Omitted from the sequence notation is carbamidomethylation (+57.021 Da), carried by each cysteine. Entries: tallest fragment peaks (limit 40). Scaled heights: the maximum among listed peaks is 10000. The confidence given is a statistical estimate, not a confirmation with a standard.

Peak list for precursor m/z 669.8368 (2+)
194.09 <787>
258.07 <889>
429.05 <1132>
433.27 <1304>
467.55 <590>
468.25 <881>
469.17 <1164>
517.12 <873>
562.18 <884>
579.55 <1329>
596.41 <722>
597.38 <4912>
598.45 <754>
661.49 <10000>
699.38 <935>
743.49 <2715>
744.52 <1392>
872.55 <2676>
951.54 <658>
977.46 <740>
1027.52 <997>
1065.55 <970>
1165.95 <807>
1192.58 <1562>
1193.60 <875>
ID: KSNHEPEEIQK (prob. 99%)
Modified residues: none; Mass error: +1.1 ppm; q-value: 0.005; From protein: MACPF domain-containing protein NSL1 (NSL1, Q9SGN6); Organism: Arabidopsis thaliana; Order not shown by the fragments: K1-H4, P6-E8, I9-Q10
Interpreted peaks: 743.49 (y6), 872.55 (y7), 1192.58 (b10), 744.52 (y6 iso1), 596.41 (b5), 951.54 (b8)

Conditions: The material is from Arabidopsis thaliana. enzyme=trypsin. Run on Orbitrap Fusion. MS2 resolution: low (0.5 m/z tolerance).